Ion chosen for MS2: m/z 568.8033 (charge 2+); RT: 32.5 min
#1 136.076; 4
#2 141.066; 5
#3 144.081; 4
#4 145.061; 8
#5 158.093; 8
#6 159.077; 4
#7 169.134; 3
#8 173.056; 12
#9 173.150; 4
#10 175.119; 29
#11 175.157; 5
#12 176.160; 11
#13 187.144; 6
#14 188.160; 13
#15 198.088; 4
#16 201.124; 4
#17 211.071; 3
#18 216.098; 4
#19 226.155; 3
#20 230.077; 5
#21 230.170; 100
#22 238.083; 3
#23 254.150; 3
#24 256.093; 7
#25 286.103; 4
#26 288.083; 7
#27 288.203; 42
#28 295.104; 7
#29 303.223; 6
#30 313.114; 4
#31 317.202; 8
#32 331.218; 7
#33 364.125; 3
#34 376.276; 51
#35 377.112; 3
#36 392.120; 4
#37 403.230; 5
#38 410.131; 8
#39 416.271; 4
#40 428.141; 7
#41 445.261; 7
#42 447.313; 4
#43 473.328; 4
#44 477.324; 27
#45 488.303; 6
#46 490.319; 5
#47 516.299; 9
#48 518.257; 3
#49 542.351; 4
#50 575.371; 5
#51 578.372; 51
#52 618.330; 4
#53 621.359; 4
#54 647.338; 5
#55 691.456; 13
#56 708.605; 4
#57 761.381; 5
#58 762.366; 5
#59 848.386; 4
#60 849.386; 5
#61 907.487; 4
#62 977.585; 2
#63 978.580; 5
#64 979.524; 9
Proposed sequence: DGDGTITTK(tmt), probability 0.99
Modified residues: a TMT 6/10/11-plex tag on K9; Error: -0.3 ppm; Cleavages seen: 6 of 8; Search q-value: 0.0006
Peak annotations: {"376.276": "y1", "477.324": "y2", "578.372": "y3", "691.456": "y4", "173.056": "b2", "288.083": "b3", "428.141": "b5-H2O", "145.061": "a2", "230.077": "internal GDG", "230.170": "tag ion"}

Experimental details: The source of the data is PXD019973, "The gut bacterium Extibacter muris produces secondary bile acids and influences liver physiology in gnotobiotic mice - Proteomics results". In terms of species, the sample is from Mus musculus. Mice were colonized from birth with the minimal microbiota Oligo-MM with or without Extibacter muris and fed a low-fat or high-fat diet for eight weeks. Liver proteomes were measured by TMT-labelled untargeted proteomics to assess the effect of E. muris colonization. The sample: material: liver. Proteins were proteolysed with trypsin. Data acquired on Q Exactive HF.